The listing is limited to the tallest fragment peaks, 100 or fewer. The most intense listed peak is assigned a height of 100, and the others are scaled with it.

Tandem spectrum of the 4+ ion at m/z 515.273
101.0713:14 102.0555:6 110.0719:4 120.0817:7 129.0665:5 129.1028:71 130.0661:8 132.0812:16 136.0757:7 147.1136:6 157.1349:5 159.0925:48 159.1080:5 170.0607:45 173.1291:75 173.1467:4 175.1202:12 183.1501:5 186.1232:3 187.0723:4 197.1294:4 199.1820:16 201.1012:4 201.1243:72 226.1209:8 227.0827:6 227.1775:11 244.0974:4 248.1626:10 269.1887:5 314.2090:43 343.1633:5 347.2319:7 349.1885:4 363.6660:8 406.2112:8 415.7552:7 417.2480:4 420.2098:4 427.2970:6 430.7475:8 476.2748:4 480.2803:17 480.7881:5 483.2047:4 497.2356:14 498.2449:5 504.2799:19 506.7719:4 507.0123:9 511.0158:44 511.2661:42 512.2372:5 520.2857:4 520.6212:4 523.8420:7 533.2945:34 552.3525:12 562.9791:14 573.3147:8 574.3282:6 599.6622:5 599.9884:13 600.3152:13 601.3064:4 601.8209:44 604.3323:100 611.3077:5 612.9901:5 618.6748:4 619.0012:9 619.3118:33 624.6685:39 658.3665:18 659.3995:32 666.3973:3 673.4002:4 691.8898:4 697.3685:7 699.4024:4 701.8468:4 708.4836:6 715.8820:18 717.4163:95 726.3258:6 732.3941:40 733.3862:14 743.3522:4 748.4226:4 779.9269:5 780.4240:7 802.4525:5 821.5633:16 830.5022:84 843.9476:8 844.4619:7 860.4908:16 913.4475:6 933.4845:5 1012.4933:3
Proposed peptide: WGQGAKDIGGEVKLDSLER
Confidence: 0.99
Modified residues: none | Bond coverage: 14 of 18 | Protein match: Glutamate synthase domain-containing protein 2 (SAMN02745219_02632, A0A1M6JKA8) | Residues: 221-239 | Stretches of unproven order: G2-Q3, G4-A5, G10-E11, L17-E18
Fragment matches: 101.0713 -> imm Q; 102.0555 -> imm E; 159.0925 -> imm W; 175.1202 -> y1+; 343.1633 -> int DIGG; 363.6660 -> b7-NH3++; 417.2480 -> y3+; 420.2098 -> b8-NH3++; 430.7475 -> y7++; 480.2803 -> y8++; 483.2047 -> b5-NH3+; 504.2799 -> y4+; 511.0158 -> parent-NH3++++; 511.2661 -> parent-NH3++++ isotope; 520.2857 -> y14+++; 520.6212 -> y14+++ isotope; 562.9791 -> y16+++; 573.3147 -> y10++; 601.8209 -> y11++; 619.3118 -> y5+; 624.6685 -> y18+++; 658.3665 -> y12++; 715.8820 -> y13++; 726.3258 -> b7-NH3+; 732.3941 -> y6+; 743.3522 -> b7+; 779.9269 -> y14++; 780.4240 -> y14++ isotope; 843.9476 -> y16++; 860.4908 -> y7+; 913.4475 -> b9+; 933.4845 -> b18-H2O++
Likely co-fragmented peptide: SLLLAGEVTK, 2+, precursor 515.81. Ions: 147.1136 -> y1+; 201.1243 -> b2+; 248.1626 -> y2+; 314.2090 -> b3+; 347.2319 -> y3+; 427.2970 -> b4+; 476.2748 -> y4+; 533.2945 -> y5+; 604.3323 -> y6+; 717.4163 -> y7+; 830.5022 -> y8+

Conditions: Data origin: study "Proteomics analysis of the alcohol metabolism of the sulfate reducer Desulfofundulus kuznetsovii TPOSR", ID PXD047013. The biological source of the sample is Desulfofundulus sp. TPOSR. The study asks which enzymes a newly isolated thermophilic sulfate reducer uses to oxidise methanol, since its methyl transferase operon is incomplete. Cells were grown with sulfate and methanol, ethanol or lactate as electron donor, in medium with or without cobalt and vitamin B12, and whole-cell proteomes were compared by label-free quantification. Conditions of this sample: strain: TPOSR (DSM 110707); genome: GCF_011393055.1; material: cells; treatment: lactate (20 mM) as electron donor; time: mid-exponential phase. Protein digestion was performed with trypsin. MS2 spectra: HCD, acquired on Orbitrap Exploris 480.